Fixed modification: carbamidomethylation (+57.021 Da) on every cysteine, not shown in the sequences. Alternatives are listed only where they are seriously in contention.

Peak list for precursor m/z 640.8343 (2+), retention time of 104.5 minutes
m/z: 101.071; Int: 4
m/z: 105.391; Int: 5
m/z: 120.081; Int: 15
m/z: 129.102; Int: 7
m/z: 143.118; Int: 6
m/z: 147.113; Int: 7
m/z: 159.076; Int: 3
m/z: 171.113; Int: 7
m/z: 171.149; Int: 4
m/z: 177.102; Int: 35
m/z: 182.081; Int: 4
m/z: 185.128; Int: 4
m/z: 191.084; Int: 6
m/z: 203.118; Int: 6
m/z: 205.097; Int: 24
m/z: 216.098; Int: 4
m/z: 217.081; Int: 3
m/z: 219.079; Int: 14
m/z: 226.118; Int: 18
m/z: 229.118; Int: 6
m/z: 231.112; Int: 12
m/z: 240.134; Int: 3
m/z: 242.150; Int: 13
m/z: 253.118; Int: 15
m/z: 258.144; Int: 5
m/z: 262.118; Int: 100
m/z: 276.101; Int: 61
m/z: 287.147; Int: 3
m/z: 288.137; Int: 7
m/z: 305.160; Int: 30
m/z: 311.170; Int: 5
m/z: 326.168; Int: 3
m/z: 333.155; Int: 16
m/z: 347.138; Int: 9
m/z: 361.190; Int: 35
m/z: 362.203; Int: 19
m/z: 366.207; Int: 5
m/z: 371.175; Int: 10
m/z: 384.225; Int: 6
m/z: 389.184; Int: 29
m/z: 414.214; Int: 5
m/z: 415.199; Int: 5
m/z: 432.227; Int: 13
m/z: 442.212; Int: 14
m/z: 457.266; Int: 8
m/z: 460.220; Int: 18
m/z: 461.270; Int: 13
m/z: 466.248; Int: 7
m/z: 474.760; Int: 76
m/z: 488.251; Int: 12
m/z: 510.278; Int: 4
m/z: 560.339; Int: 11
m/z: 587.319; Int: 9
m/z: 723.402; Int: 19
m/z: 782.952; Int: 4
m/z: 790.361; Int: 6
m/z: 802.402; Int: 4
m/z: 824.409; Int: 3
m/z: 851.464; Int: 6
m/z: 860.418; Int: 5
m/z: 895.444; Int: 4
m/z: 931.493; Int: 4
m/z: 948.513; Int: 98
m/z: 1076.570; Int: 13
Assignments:
147.113 y1
362.203 y3
461.270 y4
560.339 y5
723.402 y6
851.464 y7
948.513 y8
474.760 y8^2+
510.278 y9^2+
1076.570 y10
205.097 b2
262.118 b3
333.155 b4
129.102 y1-H2O
258.144 y2-NH3
931.493 y8-NH3
466.248 y8-NH3^2+
177.102 a2
305.160 a4
216.098 int(SQ)
226.118 int(PQ)
389.184 int(PQY)
460.220 int(APQY)
488.251 int(PQYV)
587.319 int(PQYVV)
101.071 immonium Q
120.081 immonium F
Best match: GFGAPQYVVSQK, 99%
Mods: none | Precursor mass error: -1.6 ppm | Bonds covered: 9 of 11 | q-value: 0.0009 | Order not shown by the fragments: G1-F2, S10-Q11

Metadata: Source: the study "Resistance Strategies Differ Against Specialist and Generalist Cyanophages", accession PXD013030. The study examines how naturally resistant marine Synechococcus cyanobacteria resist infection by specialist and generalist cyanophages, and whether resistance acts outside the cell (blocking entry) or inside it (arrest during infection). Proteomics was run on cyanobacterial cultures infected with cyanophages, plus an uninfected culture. Sample conditions: organism: Synechococcus; treatment: cyanophage infection. Digestion protease: trypsin. Setup: Q Exactive, HCD.